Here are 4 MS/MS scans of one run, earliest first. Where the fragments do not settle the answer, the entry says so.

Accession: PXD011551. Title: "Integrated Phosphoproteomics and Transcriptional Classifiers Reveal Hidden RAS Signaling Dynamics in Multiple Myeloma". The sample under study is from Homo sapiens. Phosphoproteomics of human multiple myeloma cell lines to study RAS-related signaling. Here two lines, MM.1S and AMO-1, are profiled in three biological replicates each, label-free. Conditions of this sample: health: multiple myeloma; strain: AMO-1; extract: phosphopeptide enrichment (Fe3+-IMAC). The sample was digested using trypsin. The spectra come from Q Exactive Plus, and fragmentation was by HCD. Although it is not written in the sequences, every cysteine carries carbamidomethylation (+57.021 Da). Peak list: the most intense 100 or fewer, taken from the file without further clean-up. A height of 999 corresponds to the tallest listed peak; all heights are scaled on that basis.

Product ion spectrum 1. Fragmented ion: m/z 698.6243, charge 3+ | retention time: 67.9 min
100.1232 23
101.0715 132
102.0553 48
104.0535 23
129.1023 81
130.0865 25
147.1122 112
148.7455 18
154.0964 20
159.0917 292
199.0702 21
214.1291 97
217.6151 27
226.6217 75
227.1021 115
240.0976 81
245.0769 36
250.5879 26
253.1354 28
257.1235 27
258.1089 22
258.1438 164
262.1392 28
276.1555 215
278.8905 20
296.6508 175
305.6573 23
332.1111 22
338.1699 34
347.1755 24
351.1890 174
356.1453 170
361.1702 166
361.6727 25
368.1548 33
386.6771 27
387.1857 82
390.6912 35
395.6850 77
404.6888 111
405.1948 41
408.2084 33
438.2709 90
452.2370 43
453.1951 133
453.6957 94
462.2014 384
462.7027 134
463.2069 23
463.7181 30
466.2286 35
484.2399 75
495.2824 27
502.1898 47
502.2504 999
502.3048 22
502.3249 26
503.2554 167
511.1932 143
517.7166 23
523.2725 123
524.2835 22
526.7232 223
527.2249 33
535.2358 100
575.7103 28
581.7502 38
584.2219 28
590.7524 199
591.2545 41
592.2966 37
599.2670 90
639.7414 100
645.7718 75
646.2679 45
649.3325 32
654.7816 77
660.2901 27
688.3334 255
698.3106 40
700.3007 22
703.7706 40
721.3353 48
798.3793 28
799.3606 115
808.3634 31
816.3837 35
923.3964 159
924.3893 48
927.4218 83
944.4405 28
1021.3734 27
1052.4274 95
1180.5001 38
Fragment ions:
147.1122,y1 +K
276.1555,y2 +E
502.2504,y4 +PE
688.3334,y5 +W
816.3837,y6 +Q
944.4405,y7 +Q
214.1291,b2 +RG
351.1890,b3 +H
452.2370,b4 +T
226.6217,b4(2+)
523.2725,b5 +A
262.1392,b5(2+)
1021.3734,b9
511.1932,b9(2+)
575.7103,b10(2+) +E
639.7414,b11(2+) +Q
703.7706,b12(2+) +Q
129.1023,y1-18
130.0865,y1-17
258.1438,y2-18
387.1857,y3-18
484.2399,y4-18
798.3793,y6-18
799.3606,y6-17
927.4218,y7-17
463.7181,y7-18(2+)
217.6151,b4-18(2+)
253.1354,b5-18(2+)
592.2966,b6-98
296.6508,b6-98(2+)
721.3353,b7-98
361.1702,b7-98(2+)
808.3634,b8-98
404.6888,b8-98(2+)
923.3964,b9-98
462.2014,b9-98(2+)
502.1898,b9-18(2+)
1052.4274,b10-98
526.7232,b10-98(2+)
1180.5001,b11-98
590.7524,b11-98(2+)
654.7816,b12-98(2+)
227.1021,int. PE
240.0976,int. EQ-18
245.0769,int. DE
257.1235,int. QQ
258.1089,int. EQ
332.1111,int. ESD
356.1453,int. PEE
101.0715,Imm-Q
102.0553,Imm-E
159.0917,Imm-W
361.6727,b7-98(2+) 13C
462.7027,b9-98(2+) 13C
463.2069,b9-98(2+) 13C2
503.2554,y4 13C
527.2249,b10-98(2+) 13C
591.2545,b11-98(2+) 13C
Top hit: RGHTAS[+79.9663]ESDEQQWPEEK
Confidence: 95%
Monoisotopic mass: 2092.8487 Da
Bonds covered: 11 of 16

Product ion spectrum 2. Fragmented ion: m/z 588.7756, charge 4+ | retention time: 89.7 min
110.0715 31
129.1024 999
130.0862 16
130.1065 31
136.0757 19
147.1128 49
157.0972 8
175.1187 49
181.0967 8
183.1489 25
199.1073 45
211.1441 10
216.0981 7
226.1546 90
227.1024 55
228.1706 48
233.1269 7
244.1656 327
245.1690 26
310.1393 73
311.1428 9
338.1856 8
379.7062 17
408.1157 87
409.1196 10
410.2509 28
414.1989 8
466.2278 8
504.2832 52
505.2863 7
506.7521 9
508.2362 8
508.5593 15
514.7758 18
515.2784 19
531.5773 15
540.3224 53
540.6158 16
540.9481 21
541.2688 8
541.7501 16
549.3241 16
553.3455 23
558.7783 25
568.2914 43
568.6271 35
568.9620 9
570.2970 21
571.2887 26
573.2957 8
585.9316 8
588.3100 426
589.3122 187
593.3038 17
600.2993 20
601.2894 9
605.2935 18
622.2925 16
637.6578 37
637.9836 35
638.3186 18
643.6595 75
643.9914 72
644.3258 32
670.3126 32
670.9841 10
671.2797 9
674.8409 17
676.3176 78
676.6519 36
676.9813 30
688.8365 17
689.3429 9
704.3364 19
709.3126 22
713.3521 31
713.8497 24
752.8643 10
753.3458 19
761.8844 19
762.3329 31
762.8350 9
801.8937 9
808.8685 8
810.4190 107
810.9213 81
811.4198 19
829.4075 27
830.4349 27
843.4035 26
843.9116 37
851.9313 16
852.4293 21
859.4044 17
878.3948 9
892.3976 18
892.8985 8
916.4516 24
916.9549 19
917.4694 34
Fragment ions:
147.1128,y1 +K
244.1656,y2 +P
504.2832,y4 +PY
671.2797,y5 +S[+79.9663]
859.4044,y15(2+)
228.1706,b2 +VK
129.1024,y1-18
130.0862,y1-17
226.1546,y2-18
830.4349,y8-98
917.4694,y9-98
571.2887,y11-98(2+)
753.3458,y13-18(2+)
761.8844,y14-98(2+)
810.4190,y15-98(2+)
211.1441,b2-17
408.1157,int. PET[+79.9663]
110.0715,Imm-H
136.0757,Imm-Y
130.1065,y1-18 13C
245.1690,y2 13C
409.1196,int. PET[+79.9663] 13C
505.2863,y4 13C
810.9213,y15-98(2+) 13C
811.4198,y15-98(2+) 13C2
Top hit: VKPET[+79.9663]PPRQSHSGSIS[+79.9663]PYPK
Confidence: 75%
Runners-up: VKPET[+79.9663]PPRQSHSGS[+79.9663]ISPYPK (prob. 15%); VKPET[+79.9663]PPRQSHS[+79.9663]GSISPYPK (prob. 5%)
The peaks do not settle the modification site.

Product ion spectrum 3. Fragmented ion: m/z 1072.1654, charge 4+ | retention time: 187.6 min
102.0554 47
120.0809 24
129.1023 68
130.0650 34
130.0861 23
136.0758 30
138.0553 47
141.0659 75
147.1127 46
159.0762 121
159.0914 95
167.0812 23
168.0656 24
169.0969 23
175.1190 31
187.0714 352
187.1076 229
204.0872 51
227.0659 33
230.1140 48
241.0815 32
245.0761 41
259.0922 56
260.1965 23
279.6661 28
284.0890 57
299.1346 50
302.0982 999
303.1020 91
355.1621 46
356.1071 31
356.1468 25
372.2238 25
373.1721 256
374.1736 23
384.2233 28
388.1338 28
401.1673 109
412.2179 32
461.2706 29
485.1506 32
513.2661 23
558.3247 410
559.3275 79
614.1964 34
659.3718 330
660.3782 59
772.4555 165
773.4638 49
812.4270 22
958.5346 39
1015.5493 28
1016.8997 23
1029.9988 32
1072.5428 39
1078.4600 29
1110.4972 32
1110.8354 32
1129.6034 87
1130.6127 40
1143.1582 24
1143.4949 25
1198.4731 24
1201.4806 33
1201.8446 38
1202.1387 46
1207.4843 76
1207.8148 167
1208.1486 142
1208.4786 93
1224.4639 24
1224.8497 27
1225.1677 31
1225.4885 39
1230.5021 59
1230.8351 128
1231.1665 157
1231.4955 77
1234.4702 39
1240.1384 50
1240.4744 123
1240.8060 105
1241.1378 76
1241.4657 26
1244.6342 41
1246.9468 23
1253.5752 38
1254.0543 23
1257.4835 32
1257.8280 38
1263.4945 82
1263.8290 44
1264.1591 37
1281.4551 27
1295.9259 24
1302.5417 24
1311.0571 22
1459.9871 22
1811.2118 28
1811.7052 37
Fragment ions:
147.1127,y1 +K
260.1965,y2 +I
461.2706,y4 +SN
558.3247,y5 +P
279.6661,y5(2+)
659.3718,y6 +T
772.4555,y7 +I
958.5346,y8 +W
1015.5493,y9 +G
1129.6034,y11 +GG
1244.6342,y12 +D
1078.4600,y19(2+)
1302.5417,y23(2+)
1811.2118,y31(2+)
187.0714,b2 +GE
302.0982,b3 +D
401.1673,b4 +V
129.1023,y1-18
130.0861,y1-17
284.0890,b3-18
159.0762,a2
373.1721,a4
227.0659,int. ED-18
241.0815,int. EE-18
245.0761,int. ED
259.0922,int. EE
299.1346,int. PSN
388.1338,int. EEE
412.2179,int. PSNI
102.0554,Imm-E
120.0809,Imm-F
159.0914,Imm-W
303.1020,b3 13C
374.1736,a4 13C
559.3275,y5 13C
660.3782,y6 13C
773.4638,y7 13C
1130.6127,y11 13C
1811.7052,y31(2+) 13C
Top hit: GEDVPS[+79.9663]EEEEEEENGFEDRKDDS[+79.9663]DDDGGGWITPSNIK
Confidence: 99%
Monoisotopic mass: 4284.6329 Da
Bonds covered: 16 of 36
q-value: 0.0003

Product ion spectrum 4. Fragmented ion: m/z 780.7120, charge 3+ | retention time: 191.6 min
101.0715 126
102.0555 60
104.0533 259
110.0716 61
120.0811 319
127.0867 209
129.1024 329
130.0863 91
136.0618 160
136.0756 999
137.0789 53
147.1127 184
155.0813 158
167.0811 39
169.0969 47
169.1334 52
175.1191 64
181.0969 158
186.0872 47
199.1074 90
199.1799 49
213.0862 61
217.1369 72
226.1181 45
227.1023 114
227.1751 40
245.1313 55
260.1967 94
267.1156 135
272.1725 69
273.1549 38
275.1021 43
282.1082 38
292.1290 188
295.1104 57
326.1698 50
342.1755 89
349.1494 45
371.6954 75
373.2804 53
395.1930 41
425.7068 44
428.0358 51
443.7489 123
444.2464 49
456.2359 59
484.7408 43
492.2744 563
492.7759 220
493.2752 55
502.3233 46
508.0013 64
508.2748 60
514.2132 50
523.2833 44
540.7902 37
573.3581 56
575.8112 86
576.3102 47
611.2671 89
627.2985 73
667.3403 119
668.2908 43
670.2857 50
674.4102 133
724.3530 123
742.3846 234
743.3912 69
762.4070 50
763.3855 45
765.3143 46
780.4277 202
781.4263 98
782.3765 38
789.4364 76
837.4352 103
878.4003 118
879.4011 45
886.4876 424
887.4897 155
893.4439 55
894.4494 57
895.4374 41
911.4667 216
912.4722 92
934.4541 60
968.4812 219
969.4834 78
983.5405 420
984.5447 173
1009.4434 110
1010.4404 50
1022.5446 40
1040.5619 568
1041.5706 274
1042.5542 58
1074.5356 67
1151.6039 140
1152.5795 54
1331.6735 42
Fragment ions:
147.1127,y1 +K
260.1967,y2 +I
373.2804,y3 +I
502.3233,y4 +E
573.3581,y5 +A
674.4102,y6 +T
789.4364,y7 +D
886.4876,y8 +P
443.7489,y8(2+)
983.5405,y9 +P
492.2744,y9(2+)
1040.5619,y10 +G
1331.6735,y12 +YQ
273.1549,b3 +GSK
765.3143,b7
878.4003,b8 +L
1009.4434,b9 +M
129.1024,y1-18
130.0863,y1-17
1022.5446,y10-18
1151.6039,y11-17
575.8112,y11-18(2+)
342.1755,b4-98
667.3403,b7-98
911.4667,b9-98
456.2359,b9-98(2+)
1074.5356,b10-98
670.2857,b12-18(2+)
127.0867,int. GP-28
155.0813,int. GP
186.0872,int. QG
199.1799,int. LL-28
213.0862,int. PD
217.1369,int. LM-28
227.1751,int. LL
245.1313,int. LM
267.1156,int. MY-28
292.1290,int. YQ
295.1104,int. MY
326.1698,int. PDL
349.1494,int. YQG
514.2132,int. PDTAE
611.2671,int. PPDTAE
627.2985,int. PDTAEI
101.0715,Imm-Q
102.0555,Imm-E
104.0533,Imm-M
136.0756,Imm-Y
137.0789,Imm-Y 13C
444.2464,y8(2+) 13C
492.7759,y9(2+) 13C
493.2752,y9(2+) 13C2
576.3102,y11-18(2+) 13C
879.4011,b8 13C
887.4897,y8 13C
912.4722,b9-98 13C
984.5447,y9 13C
1010.4404,b9 13C
1041.5706,y10 13C
Top hit: GSKS[+79.9663]PDLLMYQGPPDTAEIIK
Confidence: 95%
Monoisotopic mass: 2339.1120 Da
Bonds covered: 14 of 20
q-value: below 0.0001